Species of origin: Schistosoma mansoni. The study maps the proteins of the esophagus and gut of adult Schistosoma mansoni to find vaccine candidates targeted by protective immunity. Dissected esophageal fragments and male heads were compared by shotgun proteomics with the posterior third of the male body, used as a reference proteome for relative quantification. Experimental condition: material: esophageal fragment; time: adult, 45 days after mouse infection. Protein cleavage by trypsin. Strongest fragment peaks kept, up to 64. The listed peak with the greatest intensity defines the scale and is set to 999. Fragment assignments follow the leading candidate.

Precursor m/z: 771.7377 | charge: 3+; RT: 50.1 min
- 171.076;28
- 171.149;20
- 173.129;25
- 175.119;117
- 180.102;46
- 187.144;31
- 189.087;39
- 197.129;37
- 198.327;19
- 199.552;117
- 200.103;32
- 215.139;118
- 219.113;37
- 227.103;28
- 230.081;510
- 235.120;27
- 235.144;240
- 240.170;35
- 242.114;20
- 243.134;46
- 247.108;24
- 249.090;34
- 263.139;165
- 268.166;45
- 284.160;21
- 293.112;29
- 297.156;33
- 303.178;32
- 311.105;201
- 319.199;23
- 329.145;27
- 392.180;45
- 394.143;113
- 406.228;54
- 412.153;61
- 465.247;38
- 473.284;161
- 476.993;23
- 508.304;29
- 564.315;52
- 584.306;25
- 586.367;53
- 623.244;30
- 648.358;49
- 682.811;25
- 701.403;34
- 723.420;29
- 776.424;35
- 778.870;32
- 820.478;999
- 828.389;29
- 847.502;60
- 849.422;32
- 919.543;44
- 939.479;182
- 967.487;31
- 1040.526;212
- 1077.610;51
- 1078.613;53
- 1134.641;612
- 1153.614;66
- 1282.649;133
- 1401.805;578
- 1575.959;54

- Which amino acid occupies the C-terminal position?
  That is arginine (R).

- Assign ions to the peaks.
  175.119 y1; 303.178 y2; 473.284 y4; 586.367 y5; 723.420 y6; 820.478 y7; 919.543 y8; 1077.610 y10; 1134.641 y11; 1401.805 y14; 701.403 y14++; 311.105 b2; 412.153 b3; 247.108 b2-CH4SO; 394.143 b3-H2O; 171.076 int ST-H2O; 187.144 int TL-CO; 189.087 int ST; 197.129 int VP; 200.103 int AQ; 215.139 int TL; 235.120 int PH; 249.090 int M(ox)T; 268.166 int PGI; 297.156 int AQP; 1078.613 y10 isotope

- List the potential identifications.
  YM(ox)TLSTAQPGIGGTVPHLGIQR (confidence 99%)

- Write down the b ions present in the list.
  b2 and b3.

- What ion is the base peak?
  Peak at m/z 820.478, assigned y7: the last 7 residues (PHLGIQR), charge 1+.

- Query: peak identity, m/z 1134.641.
  The ion at m/z 1134.641 is y11, corresponding to the last 11 residues (GGTVPHLGIQR), charge 1+.